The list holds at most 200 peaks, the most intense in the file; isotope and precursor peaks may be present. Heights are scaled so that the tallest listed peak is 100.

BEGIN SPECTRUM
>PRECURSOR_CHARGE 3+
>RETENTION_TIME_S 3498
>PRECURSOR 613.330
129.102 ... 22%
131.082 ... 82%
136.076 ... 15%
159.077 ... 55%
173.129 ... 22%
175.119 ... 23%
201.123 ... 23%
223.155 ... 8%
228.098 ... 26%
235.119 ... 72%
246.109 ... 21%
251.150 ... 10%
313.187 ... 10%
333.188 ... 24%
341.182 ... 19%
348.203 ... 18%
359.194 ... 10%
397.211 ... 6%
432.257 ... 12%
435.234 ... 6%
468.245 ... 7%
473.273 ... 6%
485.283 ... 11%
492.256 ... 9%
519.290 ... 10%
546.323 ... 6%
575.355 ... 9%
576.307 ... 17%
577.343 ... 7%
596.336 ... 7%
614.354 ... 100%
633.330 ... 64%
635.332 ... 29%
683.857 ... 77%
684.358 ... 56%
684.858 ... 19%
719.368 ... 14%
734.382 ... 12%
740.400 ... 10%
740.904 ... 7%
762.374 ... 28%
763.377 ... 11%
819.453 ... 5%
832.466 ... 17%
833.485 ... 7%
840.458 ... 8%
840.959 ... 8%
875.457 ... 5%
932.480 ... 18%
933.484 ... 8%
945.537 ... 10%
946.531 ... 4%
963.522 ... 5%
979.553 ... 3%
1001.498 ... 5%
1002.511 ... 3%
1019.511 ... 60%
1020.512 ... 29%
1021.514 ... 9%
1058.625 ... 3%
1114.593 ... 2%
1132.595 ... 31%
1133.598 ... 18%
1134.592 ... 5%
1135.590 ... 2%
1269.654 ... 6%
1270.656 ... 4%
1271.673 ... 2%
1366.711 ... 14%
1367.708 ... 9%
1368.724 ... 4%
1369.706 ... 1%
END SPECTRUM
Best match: SASLIPHISGLEGGSVSAR (confidence 99%)
Chemical formula: C78H132N24O27
Intensity explained: 78%
Backbone bonds with an ion: 16 of 18
Neutral mass: 1836.968 Da
Residues whose order the peaks leave open: S1-A2, S17-A18
Fragment matches:
- 131.082: a2
- 159.077: b2
- 173.129: int(SL-CO)
- 175.119: y1
- 201.123: int(SL)
- 223.155: int(HI-CO)
- 228.098: b3-H2O
- 235.119: int(PH)
- 246.109: b3
- 251.150: int(HI)
- 333.188: y3
- 341.182: b4-H2O
- 348.203: int(IPH)
- 359.194: b4
- 432.257: y4
- 435.234: int(PHIS)
- 492.256: int(PHISG)
- 519.290: y5
- 576.307: y6
- 633.330: y7
- 635.332: y13++
- 683.857: y14++
- 684.358: y14++ 13C
- 684.858: y14++ 13C2
- 740.400: y15++
- 740.904: y15++ 13C
- 762.374: y8
- 763.377: y8 13C
- 840.458: y17++
- 840.959: y17++ 13C
- 875.457: y9
- 932.480: y10
- 933.484: y10 13C
- 963.522: b10
- 1001.498: y11-H2O
- 1019.511: y11
- 1020.512: y11 13C
- 1021.514: y11 13C2
- 1114.593: y12-H2O
- 1132.595: y12
- 1133.598: y12 13C
- 1134.592: y12 13C2
- 1135.590: y12 13C3
- 1269.654: y13
- 1270.656: y13 13C
- 1366.711: y14
- 1367.708: y14 13C

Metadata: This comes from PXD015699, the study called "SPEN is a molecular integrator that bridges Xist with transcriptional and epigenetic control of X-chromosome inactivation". In terms of species, the sample is from Mus musculus. Conditions of this sample: material: nuclear extract; extract: GFP-trap immunoprecipitate. Proteolysis was carried out with trypsin. Spectra from Q Exactive HF-X, fragmentation method HCD.